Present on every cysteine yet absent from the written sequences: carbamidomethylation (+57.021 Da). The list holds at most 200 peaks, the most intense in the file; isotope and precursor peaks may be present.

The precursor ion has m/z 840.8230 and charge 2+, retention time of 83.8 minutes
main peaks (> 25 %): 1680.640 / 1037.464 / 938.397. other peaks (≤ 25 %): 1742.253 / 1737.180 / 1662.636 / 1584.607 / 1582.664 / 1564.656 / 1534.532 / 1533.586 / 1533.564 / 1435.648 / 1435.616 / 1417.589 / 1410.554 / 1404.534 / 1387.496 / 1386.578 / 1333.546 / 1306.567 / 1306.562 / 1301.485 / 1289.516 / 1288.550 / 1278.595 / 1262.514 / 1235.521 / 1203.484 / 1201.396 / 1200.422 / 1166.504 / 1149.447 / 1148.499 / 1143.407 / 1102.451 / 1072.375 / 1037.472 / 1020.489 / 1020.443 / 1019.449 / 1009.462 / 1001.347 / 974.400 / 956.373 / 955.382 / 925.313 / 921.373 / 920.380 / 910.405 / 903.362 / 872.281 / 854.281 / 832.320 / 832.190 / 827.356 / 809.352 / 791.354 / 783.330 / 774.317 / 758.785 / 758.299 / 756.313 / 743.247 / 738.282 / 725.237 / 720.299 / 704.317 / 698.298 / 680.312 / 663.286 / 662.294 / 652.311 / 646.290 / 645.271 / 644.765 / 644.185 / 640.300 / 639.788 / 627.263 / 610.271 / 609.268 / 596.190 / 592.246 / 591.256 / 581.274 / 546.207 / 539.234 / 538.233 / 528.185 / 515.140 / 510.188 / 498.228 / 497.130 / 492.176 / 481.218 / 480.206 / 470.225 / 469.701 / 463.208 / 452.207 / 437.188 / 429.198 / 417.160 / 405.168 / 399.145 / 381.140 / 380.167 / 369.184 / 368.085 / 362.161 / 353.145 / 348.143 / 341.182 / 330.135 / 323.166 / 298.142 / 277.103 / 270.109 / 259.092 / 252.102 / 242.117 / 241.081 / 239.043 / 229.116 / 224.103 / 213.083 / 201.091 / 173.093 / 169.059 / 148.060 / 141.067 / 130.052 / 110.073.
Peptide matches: {"HNQTGAAEEVES(ph)AEE": "99%"}
PTMs: phosphorylation on S12
Monoisotopic mass: 1679.6312 Da
Explained intensity: 73%
Precursor neutral mass: 1679.631 Da
Order not shown by the fragments: H1-Q3
Peak labels:
mz,ion
110.073,imm. H
148.060,y1
239.043,int. S(ph)A
259.092,y2-H2O
277.103,y2
330.135,y3-H2O
348.143,y3
362.161,b3-H2O
368.085,int. ES(ph)A
380.167,b3
417.160,y4-H3PO4
429.198,int. AEEV
463.208,b4-H2O
469.701,b9++
481.218,b4
497.130,y4-H2O
515.140,y4
538.233,b5
539.234,b5 iso1
546.207,y5-H3PO4
581.274,a6
591.256,b6-H2O
592.246,b6-NH3
609.268,b6
610.271,b6 iso1
644.185,y5
645.271,y6-H3PO4
652.311,a7
662.294,b7-H2O
663.286,b7-NH3
680.312,b7
725.237,y6-H2O
743.247,y6
758.299,b14-H2O++
758.785,b14-NH3++
774.317,y7-H3PO4
791.354,b8-H2O
809.352,b8
832.320,parent-NH3++
854.281,y7-H2O
872.281,y7
903.362,y8-H3PO4
910.405,a9
920.380,b9-H2O
938.397,b9
974.400,y9-H3PO4
1001.347,y8
1009.462,a10
1019.449,b10-H2O
1037.464,b10
1072.375,y9
1102.451,y11-H3PO4
1143.407,y10
1148.499,b11-H2O
1166.504,b11
1200.422,y11
1203.484,y12-H3PO4
1235.521,b12-H3PO4
1301.485,y12
1306.567,b13-H3PO4
1387.496,b13-NH3
1404.534,b13
1435.616,b14-H3PO4
1533.586,b14
1680.640,parent

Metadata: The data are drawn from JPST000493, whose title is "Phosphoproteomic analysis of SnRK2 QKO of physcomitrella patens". Sample details: organism: Physcomitrella patens. Proteins were cut into peptides with trypsin. MS used: TripleTOF 5600.